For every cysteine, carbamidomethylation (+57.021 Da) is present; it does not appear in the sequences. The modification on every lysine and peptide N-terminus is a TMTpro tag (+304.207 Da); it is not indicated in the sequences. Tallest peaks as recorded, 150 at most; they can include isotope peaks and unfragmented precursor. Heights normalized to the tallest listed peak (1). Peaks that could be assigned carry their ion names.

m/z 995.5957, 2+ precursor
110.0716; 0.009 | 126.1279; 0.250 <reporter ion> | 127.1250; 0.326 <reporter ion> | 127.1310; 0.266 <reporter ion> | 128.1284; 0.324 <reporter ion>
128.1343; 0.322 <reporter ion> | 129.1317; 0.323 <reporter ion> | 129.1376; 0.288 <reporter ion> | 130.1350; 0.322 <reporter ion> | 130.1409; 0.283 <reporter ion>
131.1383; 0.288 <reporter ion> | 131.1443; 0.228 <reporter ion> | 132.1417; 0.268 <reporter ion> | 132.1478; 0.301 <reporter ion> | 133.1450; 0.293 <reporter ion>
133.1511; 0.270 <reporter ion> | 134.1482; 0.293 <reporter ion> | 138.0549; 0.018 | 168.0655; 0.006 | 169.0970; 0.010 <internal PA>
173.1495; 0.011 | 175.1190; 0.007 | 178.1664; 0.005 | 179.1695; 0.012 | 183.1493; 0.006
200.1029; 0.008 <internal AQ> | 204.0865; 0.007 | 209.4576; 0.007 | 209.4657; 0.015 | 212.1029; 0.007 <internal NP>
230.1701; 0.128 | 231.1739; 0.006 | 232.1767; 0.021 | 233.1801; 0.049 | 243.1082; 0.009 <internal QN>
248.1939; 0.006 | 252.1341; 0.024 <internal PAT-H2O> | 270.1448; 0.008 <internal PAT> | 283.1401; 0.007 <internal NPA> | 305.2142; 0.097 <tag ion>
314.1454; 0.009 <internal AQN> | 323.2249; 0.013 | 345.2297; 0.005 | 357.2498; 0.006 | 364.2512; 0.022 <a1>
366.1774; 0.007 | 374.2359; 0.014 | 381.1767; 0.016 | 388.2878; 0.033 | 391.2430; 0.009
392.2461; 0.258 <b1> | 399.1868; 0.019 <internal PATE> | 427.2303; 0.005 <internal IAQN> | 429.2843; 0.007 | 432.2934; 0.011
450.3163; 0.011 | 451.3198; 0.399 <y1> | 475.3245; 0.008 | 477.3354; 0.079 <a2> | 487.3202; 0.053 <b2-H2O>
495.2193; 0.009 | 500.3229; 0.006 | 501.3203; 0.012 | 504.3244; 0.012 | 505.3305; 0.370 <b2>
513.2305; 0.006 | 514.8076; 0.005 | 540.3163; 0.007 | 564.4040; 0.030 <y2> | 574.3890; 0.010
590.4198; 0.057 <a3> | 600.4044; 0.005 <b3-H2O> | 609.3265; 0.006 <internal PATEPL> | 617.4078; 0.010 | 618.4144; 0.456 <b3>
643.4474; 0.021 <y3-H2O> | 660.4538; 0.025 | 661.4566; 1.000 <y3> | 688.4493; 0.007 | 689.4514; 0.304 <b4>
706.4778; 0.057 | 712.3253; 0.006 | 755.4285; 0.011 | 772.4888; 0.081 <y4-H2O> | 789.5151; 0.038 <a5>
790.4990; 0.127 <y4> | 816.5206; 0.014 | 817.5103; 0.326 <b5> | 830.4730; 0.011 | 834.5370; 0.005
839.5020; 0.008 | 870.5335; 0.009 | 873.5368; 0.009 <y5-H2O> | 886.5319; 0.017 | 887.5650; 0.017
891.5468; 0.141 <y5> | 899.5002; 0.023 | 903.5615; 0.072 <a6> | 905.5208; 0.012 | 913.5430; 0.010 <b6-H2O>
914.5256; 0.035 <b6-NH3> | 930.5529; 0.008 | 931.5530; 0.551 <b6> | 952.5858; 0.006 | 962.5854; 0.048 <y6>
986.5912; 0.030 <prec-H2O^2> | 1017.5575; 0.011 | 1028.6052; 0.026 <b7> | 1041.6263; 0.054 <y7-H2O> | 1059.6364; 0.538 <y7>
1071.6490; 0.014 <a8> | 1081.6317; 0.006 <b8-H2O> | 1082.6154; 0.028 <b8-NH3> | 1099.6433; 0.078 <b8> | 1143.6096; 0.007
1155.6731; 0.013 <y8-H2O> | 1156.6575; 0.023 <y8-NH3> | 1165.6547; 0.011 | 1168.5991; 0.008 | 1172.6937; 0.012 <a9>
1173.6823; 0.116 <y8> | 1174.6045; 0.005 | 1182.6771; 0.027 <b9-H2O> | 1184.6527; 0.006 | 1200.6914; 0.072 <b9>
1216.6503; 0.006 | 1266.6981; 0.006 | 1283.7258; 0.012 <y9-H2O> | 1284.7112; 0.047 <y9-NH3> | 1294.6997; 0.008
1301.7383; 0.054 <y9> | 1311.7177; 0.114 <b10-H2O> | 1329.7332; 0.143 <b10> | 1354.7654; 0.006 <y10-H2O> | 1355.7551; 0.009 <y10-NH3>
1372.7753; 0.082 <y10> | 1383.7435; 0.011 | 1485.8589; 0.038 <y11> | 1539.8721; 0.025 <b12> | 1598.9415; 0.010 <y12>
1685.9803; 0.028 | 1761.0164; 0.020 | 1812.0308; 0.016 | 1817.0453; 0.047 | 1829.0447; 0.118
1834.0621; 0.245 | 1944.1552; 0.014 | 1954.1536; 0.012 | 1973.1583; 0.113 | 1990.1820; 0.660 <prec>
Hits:
1) SIIAQNPATEPLK, probability 99%
PTMs: only the fixed ones; Calculated mass: 1989.1756 Da; Mass error: +0.6 ppm; Matched intensity: 89%; Organism: Python bivittatus

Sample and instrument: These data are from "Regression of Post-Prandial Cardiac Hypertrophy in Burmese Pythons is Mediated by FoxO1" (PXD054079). The specimen is from Python bivittatus. Digestion of the proteins employed trypsin. These spectra were measured on Q Exactive HF-X. These are deconvoluted peaks, so an ion of higher charge, the precursor included, can appear at its 1+ m/z.